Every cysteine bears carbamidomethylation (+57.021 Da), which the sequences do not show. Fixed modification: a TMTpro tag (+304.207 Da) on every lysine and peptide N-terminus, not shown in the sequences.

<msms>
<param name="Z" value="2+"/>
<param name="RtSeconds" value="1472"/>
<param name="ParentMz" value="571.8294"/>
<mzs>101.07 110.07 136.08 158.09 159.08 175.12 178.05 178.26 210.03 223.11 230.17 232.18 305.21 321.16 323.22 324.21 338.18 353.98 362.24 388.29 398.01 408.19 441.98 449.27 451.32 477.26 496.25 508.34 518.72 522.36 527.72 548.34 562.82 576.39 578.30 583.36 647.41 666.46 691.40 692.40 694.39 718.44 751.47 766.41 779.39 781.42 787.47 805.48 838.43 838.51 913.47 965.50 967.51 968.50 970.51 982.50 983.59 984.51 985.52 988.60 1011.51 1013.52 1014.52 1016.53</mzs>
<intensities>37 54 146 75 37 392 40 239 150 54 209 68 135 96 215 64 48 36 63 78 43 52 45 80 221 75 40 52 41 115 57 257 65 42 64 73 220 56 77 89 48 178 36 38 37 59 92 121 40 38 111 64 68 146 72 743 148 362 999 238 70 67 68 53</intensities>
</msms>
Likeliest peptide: GSVVASYR
Reliability: 0.99
Mods: only the fixed ones
Mass error: +2.3 ppm
Explained intensity: 27%
Organism: Mus musculus
Measured neutral mass: 1141.644 Da
Residues the ladder does not order: none
Assignments:
  136.08 immonium Y
  158.09 y1-NH3
  175.12 y1
  305.21 cleaved tag
  321.16 y2-NH3
  338.18 y2
  362.24 b1
  408.19 y3-NH3
  449.27 b2
  496.25 y4
  548.34 b3
  562.82 p-H2O++
  647.41 b4
  694.39 y6
  718.44 b5
  781.42 y7
  787.47 b6-H2O
  805.48 b6

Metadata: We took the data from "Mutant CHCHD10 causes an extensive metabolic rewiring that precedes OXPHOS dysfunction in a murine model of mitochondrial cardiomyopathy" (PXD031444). Sample from Mus musculus. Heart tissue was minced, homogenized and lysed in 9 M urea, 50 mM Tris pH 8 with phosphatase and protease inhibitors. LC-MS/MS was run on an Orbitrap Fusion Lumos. Sample details: material: heart. Peptides were generated by digestion with trypsin. Recorded with HCD fragmentation (instrument: Orbitrap Fusion Lumos).